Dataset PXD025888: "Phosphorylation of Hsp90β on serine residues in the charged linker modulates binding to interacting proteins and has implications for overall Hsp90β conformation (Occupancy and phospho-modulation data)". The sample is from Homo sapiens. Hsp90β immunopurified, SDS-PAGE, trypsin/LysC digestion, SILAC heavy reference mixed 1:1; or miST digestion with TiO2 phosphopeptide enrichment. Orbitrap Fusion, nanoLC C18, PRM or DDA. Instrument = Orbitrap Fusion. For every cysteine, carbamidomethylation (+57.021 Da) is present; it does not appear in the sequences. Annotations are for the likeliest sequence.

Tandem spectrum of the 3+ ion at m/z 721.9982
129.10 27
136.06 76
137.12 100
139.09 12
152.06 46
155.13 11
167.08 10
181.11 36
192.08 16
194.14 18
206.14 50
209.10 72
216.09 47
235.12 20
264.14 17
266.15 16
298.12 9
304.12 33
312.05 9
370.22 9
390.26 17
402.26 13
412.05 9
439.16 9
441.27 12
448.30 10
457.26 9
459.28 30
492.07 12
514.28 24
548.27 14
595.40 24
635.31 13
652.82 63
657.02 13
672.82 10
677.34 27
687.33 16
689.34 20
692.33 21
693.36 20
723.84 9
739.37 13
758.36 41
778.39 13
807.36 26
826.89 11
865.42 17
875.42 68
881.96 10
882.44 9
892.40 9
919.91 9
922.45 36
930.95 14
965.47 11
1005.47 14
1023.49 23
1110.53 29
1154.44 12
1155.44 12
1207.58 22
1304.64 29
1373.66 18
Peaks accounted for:
- y1 +K[Label:13C(6)15N(2)], 155.13
- y3 +SQ, 370.22
- y4 +S, 457.26
- y5 +G, 514.28
- y6 +Y, 677.34
- y7 +T, 778.39
- y8 +S, 865.42
- y9 +G, 922.45
- y10 +T, 1023.49
- y11 +S, 1110.53
- y12 +P, 1207.58
- y13 +P, 1304.64
- y13 2+, 652.82
- y18 2+, 930.95
- b2 +K[Label:13C(6)15N(2)]S[Phospho], 304.12
- y1-H2O, 137.12
- y14-H3PO4, 1373.66
- y14-H3PO4 2+, 687.33
- y18-H3PO4 2+, 881.96
- y19-H3PO4 2+, 965.47
- b2-H3PO4, 206.14
- b4-H3PO4, 402.26
- b5-H3PO4, 459.28
- b6-H3PO4, 595.40
- prec-H3PO4 3+, 689.34
- internal-GK[Label:13C(6)15N(2)], 194.14
- internal-PVGK[Label:13C(6)15N(2)], 390.26
Call: K[Label:13C(6)15N(2)]S[Phospho]PVGK[Label:13C(6)15N(2)]S[Phospho]PPSTGSTYGSSQK[Label:13C(6)15N(2)] (very strong, 99%)
Modifications: a heavy SILAC label on K1, phosphorylation on S2, a heavy SILAC label on K6, phosphorylation on S7 and a heavy SILAC label on K20
Formula: C66[13C]18H140N18[15N]6O37P2
Calculated monoisotopic mass: 2162.9712 Da
Intensity explained: 47%
Bonds covered: 13 of 19
Protein match: Thyroid hormone receptor-associated protein 3 (THRAP3, Q9Y2W1)
Protein's organism: Homo sapiens
Order not shown by the fragments: K1-S2, P3-S7, S18-Q19